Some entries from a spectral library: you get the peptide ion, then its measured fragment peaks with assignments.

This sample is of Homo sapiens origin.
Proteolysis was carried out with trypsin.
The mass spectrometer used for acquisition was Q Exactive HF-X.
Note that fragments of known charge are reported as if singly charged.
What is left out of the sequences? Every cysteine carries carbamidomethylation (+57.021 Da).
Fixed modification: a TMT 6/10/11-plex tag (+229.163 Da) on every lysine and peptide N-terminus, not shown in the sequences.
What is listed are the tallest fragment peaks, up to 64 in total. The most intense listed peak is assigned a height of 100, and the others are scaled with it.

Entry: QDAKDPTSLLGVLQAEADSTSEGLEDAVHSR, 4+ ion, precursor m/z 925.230
101.071; 7 (immonium Q)
102.055; 4 (immonium E)
110.072; 13 (immonium H)
120.081; 9
136.076; 7
143.118; 3 (int LG-CO)
155.082; 4
171.077; 5
171.113; 3 (int LG)
173.093; 3 (int AE-CO)
175.120; 9 (y1)
183.077; 3 (int AE-H2O)
187.072; 3 (int DA)
200.104; 3 (int QA)
201.088; 7 (int AE)
230.171; 22 (tag ion)
242.151; 10 (int LQ)
248.182; 4
262.152; 9 (y2)
274.105; 4 (int ADS)
298.105; 3
312.121; 3
313.188; 3 (int LQA)
329.147; 4 (int QAE)
358.230; 3 (b1)
376.277; 6
382.186; 4 (y3-NH3)
399.211; 12 (y3)
447.314; 3
473.257; 8 (b2)
498.280; 5 (y4)
537.316; 3
569.317; 22 (y5)
684.345; 9 (y6)
813.389; 9 (y7)
901.556; 4 (b4)
983.494; 18 (y9)
1016.582; 59 (b5)
1112.538; 5 (y10)
1199.570; 11 (y11)
1214.683; 7 (b7)
1265.694; 4
1273.722; 2 (a8)
1283.705; 17 (b8-H2O)
1300.616; 4 (y12)
1301.715; 16 (b8)
1386.805; 12 (a9)
1387.650; 6 (y13)
1396.790; 12 (b9-H2O)
1414.800; 33 (b9)
1499.890; 3 (a10)
1502.676; 4 (y14)
1527.885; 25 (b10)
1566.893; 2 (b11-H2O)
1573.712; 3 (y15)
1584.907; 100 (b11)
1655.981; 11 (a12)
1683.975; 57 (b12)
1797.060; 19 (b13)
1814.089; 3
1925.120; 9 (b14)
1996.155; 7 (b15)
2125.200; 3 (b16)
3698.183; 2
Reliability: 0.99

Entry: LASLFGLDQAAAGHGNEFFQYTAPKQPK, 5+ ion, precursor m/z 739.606
101.071; 11 (immonium Q)
103.054; 4
110.072; 20 (immonium H)
120.081; 96 (immonium F)
124.087; 4
136.076; 22 (immonium Y)
143.118; 6 (int GL-CO)
159.092; 6
165.103; 4
167.093; 4 (int GH-CO)
171.113; 5 (int GL)
175.120; 8
195.088; 5 (int GH)
230.171; 33 (tag ion)
244.094; 7 (int DQ)
247.109; 5
248.181; 11
276.135; 7 (int FQ)
286.141; 5 (int GLD)
315.131; 3 (int DQA)
315.261; 4 (a1)
343.255; 8 (b1)
376.277; 10 (y1)
386.261; 5
414.293; 9 (b2)
473.330; 34 (y2)
483.314; 4 (b3-H2O)
501.325; 20 (b3)
583.379; 7 (y3-H2O)
586.414; 5 (a4)
596.399; 6 (b4-H2O)
601.389; 4 (y3)
614.407; 42 (b4)
614.898; 15
761.479; 19 (b5)
818.500; 37 (b6)
898.577; 5
900.582; 5
931.585; 10 (b7)
1046.613; 10 (b8)
1055.701; 100 (y5)
1126.739; 29 (y6)
1174.673; 4 (b9)
1245.709; 10 (b10)
1390.851; 35 (y8)
1501.888; 7 (y9-NH3)
1518.911; 12 (y9)
1553.867; 4
1665.982; 6 (y10)
1743.100; 5
1752.925; 8 (b16)
1853.976; 4 (a17)
1881.973; 22 (b17)
1951.193; 4
2001.047; 4 (a18)
2029.041; 13 (b18)
2113.155; 4 (y14)
2176.110; 4 (b19)
2218.245; 7
2819.628; 4
2860.552; 5
2937.862; 5
2955.675; 8
2956.868; 3
Reliability: 0.99